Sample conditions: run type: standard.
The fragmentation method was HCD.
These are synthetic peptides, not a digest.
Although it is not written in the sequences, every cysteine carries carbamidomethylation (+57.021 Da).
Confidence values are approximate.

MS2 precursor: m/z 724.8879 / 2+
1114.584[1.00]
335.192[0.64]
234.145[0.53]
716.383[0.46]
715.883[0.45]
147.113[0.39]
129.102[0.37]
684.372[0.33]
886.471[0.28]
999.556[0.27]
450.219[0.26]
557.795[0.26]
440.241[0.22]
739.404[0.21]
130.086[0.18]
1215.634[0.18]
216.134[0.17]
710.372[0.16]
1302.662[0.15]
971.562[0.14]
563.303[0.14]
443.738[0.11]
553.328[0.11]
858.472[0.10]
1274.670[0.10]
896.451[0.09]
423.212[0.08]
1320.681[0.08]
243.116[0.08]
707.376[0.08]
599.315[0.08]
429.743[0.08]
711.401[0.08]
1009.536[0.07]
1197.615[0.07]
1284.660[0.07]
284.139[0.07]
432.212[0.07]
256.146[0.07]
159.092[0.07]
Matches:
#1 PWRIWFLDTSK: confident
Mass error: +0.0 ppm
Explained intensity: 91%
Bond coverage: 9 of 10
Precursor neutral mass: 1447.761 Da
Stretches of unproven order: P1-W2
Peak assignments: 147.113 y1 | 234.145 y2 | 335.192 y3 | 450.219 y4 | 563.303 y5 | 710.372 y6 | 896.451 y7 | 1009.536 y8 | 284.139 b2 | 440.241 b3 | 553.328 b4 | 739.404 b5 | 886.471 b6 | 443.738 b6++ | 999.556 b7 | 1114.584 b8 | 557.795 b8++ | 1215.634 b9 | 1302.662 b10 | 129.102 y1-H2O | 130.086 y1-NH3 | 216.134 y2-H2O | 432.212 y4-H2O | 423.212 b3-NH3 | 1197.615 b9-H2O | 599.315 b9-H2O++ | 1284.660 b10-H2O | 256.146 a2 | 858.472 a6 | 971.562 a7 | 1274.670 a10 | 715.883 parent-H2O++ | 159.092 imm W | 716.383 parent-H2O++ 13C